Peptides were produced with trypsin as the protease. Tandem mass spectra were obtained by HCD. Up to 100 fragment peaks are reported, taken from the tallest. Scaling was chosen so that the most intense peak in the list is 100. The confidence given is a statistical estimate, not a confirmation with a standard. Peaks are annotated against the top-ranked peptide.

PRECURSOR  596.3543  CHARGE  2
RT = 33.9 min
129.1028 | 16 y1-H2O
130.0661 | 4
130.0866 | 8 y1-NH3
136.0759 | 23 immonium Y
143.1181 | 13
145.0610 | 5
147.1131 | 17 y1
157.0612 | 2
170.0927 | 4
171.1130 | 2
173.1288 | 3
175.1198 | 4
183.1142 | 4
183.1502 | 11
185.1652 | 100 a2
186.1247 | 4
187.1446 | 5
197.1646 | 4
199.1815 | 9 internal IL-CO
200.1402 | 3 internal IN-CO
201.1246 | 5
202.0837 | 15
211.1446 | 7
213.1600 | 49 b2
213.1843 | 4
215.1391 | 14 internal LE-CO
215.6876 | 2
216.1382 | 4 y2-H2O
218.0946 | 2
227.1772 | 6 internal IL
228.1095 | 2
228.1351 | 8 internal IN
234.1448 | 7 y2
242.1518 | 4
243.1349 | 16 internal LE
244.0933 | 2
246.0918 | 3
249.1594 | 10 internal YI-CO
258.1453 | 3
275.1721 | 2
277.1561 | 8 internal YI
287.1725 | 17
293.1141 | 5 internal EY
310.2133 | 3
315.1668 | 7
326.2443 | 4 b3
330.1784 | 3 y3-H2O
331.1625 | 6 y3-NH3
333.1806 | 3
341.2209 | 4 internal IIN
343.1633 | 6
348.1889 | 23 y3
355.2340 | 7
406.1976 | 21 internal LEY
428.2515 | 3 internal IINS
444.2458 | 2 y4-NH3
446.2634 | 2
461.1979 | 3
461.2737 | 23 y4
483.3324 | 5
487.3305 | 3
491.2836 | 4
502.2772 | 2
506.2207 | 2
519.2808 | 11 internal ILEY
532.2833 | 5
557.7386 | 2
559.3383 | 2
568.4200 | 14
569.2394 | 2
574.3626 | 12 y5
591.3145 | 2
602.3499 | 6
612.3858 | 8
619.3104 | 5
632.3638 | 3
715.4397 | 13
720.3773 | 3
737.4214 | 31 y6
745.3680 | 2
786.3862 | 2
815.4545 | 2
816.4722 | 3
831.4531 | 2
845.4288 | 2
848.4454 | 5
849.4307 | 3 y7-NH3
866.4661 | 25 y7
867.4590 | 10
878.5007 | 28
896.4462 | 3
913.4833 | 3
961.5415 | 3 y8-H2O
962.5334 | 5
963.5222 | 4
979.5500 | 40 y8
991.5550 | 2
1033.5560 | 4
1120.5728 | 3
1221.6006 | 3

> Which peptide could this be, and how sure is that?
VILEYIINSK, probability 99%
Probable co-eluting peptide: SGGIYLDNLIK/2 at m/z 596.83, with b2 145.0610, b3 202.0837, b4 315.1668, b6 591.3145, y5 602.3499, y6 715.4397, y7 878.5007